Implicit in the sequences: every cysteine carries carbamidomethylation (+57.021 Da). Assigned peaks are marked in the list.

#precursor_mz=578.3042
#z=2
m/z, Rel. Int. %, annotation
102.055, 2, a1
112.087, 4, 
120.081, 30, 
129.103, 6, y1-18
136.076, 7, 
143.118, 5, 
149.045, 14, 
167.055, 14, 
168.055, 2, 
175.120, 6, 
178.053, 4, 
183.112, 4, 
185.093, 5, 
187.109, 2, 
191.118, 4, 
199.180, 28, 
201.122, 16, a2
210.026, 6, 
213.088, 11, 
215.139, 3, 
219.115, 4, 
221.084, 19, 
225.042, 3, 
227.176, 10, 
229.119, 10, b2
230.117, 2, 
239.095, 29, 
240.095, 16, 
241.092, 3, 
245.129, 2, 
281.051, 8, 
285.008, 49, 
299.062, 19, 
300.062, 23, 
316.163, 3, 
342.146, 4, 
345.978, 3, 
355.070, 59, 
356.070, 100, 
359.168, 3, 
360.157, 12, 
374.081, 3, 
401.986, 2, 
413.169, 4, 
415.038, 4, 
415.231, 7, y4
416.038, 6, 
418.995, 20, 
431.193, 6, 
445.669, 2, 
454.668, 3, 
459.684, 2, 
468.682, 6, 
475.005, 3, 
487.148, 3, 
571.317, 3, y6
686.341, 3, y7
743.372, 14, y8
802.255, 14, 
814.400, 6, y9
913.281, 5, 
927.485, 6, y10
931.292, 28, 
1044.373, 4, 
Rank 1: EVLAGN[Deamidated]GVGPNK - 80%

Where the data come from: Peptides were generated by digestion with trypsin. Data were collected on Orbitrap Fusion. The peak lists were processed by MaxQuant, which moves fragments of known charge to their 1+ m/z.